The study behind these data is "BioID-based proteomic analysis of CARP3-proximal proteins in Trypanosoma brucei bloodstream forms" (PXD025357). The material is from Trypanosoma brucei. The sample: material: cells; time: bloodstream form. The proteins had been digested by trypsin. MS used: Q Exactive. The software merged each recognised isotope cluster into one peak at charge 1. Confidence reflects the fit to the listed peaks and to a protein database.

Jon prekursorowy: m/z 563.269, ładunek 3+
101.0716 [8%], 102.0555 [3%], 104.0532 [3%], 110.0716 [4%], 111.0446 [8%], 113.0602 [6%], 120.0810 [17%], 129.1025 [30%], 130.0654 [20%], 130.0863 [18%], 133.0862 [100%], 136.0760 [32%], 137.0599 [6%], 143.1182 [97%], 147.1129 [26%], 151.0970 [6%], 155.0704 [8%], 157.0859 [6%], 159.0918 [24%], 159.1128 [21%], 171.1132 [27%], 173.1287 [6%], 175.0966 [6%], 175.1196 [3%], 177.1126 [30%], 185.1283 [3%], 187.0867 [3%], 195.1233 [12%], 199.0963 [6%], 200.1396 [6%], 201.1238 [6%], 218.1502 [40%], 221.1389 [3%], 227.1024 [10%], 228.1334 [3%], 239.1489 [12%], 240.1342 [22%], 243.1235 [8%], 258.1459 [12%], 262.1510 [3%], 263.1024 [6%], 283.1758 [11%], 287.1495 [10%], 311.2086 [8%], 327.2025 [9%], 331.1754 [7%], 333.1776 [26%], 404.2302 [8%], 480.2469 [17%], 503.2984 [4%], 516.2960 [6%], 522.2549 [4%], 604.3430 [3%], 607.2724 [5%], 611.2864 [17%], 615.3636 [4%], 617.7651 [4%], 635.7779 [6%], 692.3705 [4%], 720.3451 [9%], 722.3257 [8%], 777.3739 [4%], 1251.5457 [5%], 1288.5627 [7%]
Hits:
1. GLSVPELTQQMFDAK and an aluminium ion in place of three protons (+23.958 Da), position not fixed by the fragments: 90%
Organism: Trypanosoma brucei
Observed mass: 1686.785 Da
Ion assignments:
143.1182: a2
218.1502: y2
129.1025: y1-H2O
171.1132: b2
147.1129: y1
333.1776: y3
240.1342: b3-H2O
130.0863: y1-NH3
611.2864: y5
480.2469: y4
120.0810: imm F
258.1459: b3
720.3451: b7
101.0716: imm Q
722.3257: y6-NH3
200.1396: y2-H2O
263.1024: internal FD
201.1238: y2-NH3
607.2724: b6
104.0532: imm M